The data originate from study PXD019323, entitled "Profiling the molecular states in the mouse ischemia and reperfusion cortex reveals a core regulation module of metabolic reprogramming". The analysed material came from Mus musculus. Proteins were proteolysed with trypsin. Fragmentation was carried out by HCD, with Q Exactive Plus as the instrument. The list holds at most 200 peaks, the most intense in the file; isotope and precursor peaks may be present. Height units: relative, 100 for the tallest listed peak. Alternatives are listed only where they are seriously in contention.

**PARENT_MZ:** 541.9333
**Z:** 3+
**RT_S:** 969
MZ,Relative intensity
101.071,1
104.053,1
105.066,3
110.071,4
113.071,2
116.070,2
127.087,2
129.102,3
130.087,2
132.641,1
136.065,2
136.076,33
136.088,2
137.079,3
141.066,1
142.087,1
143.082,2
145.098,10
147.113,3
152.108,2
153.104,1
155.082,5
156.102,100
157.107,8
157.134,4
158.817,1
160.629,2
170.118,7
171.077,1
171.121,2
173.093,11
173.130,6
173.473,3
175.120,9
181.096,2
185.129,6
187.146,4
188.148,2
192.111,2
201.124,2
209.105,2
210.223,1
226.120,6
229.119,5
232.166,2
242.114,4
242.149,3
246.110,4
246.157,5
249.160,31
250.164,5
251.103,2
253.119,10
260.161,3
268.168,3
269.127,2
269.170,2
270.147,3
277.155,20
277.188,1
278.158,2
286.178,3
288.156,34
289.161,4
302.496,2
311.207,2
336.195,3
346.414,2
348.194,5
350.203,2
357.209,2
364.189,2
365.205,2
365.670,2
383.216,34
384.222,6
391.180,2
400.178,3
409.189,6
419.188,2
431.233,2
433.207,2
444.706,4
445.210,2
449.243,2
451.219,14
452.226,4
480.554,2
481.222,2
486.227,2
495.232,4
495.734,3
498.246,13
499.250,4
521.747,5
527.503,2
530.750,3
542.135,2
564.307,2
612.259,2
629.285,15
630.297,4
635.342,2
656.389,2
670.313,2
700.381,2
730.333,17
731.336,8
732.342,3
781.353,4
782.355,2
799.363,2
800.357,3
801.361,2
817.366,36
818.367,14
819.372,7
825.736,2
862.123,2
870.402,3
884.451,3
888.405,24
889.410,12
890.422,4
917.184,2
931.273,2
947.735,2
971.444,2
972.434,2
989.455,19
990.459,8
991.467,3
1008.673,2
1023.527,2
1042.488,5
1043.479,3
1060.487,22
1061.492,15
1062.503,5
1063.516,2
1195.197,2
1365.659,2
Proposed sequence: SK(lac)YLATASTMDHAR [90%]
Chemical formula: C68H110N20O24S
Explained intensity: 67%
Bond coverage: 12 of 13
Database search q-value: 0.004
From protein: Myelin basic protein (Mbp, P04370)
Position in protein: 144-157
Species: Mus musculus
Measured neutral mass: 1622.778 Da
Stretches of unproven order: S1-K2
Fragment matches:
- 104.053: Imm-M
- 110.071: Imm-H
- 136.076: Imm-Y
- 137.079: Imm-Y isotope
- 145.098: int(AT-CO)
- 155.082: int(AT-H2O)
- 157.134: int(LA-CO)
- 173.093: int(AT)
- 175.120: y_1
- 185.129: int(LA)
- 192.111: y_3 2+
- 209.105: int(HA)
- 246.157: y_2
- 249.160: int(YL-CO)
- 250.164: int(YL-CO) isotope
- 260.161: a_2
- 268.168: int(LAT-H2O)
- 270.147: b_2-H2O
- 277.155: int(YL)
- 278.158: int(YL) isotope
- 286.178: int(LAT)
- 288.156: b_2
- 289.161: b_2 isotope
- 336.195: int(K(lac)Y-CO)
- 348.194: int(YLA)
- 364.189: int(K(lac)Y)
- 365.205: y_3-H2O
- 365.670: y_6 2+
- 383.216: y_3
- 384.222: y_3 isotope
- 400.178: y_7-H2O 2+
- 409.189: y_7 2+
- 433.207: b_3-H2O
- 444.706: y_8 2+
- 445.210: y_8 2+ isotope
- 449.243: int(YLAT)
- 451.219: b_3
- 452.226: b_3 isotope
- 481.222: y_4-NH3
- 486.227: y_9-H2O 2+
- 495.232: y_9 2+
- 495.734: y_9 2+ isotope
- 498.246: y_4
- 499.250: y_4 isotope
- 521.747: y_10-H2O 2+
- 530.750: y_10 2+
- 564.307: b_4
- 612.259: y_5-NH3
- 629.285: y_5
- 635.342: b_5
- 730.333: y_6
- 731.336: y_6 isotope
- 732.342: y_6 2nd isotope
- 799.363: y_7-H2O
- 817.366: y_7
- 818.367: y_7 isotope
- 819.372: y_7 2nd isotope
- 870.402: y_8-H2O
- 888.405: y_8
- 889.410: y_8 isotope
- 971.444: y_9-H2O
- 972.434: y_9-NH3
- 989.455: y_9
- 990.459: y_9 isotope
- 991.467: y_9 2nd isotope
- 1042.488: y_10-H2O
- 1060.487: y_10
- 1061.492: y_10 isotope
- 1062.503: y_10 2nd isotope